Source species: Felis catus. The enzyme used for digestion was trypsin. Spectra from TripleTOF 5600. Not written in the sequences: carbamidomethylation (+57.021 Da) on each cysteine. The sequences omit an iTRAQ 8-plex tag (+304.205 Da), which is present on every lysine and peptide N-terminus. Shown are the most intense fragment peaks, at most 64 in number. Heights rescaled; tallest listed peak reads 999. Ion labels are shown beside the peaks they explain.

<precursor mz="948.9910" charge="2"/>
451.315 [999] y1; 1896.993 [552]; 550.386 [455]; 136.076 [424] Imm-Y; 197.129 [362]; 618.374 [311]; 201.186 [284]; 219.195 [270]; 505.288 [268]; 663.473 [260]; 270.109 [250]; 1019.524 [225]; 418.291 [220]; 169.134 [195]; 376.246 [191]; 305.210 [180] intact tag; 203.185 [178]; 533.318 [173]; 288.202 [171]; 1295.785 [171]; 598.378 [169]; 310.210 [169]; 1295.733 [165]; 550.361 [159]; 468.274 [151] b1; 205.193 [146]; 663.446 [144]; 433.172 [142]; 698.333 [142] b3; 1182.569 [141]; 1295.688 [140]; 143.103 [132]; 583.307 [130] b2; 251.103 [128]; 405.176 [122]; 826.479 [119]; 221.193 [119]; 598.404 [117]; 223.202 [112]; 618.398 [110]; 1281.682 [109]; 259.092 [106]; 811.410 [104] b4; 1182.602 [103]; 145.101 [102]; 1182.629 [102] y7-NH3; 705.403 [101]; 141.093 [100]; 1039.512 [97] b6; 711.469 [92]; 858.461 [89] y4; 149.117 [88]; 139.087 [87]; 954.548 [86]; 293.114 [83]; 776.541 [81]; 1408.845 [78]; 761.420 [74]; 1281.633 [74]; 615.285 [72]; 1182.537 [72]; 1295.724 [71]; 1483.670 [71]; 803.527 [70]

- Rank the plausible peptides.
  YDDLIDEFMK
Confidence in the match: near certain, 98%

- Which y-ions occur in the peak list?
  y1 and y4.

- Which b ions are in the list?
  b1, b2, b3, b4 and b6.

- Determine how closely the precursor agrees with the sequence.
  That is an error of -6.6 ppm, since the calculated m/z is 948.9973.

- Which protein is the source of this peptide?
  Malic enzyme (ME2, A0ABI7XCF1), residues 231 to 240.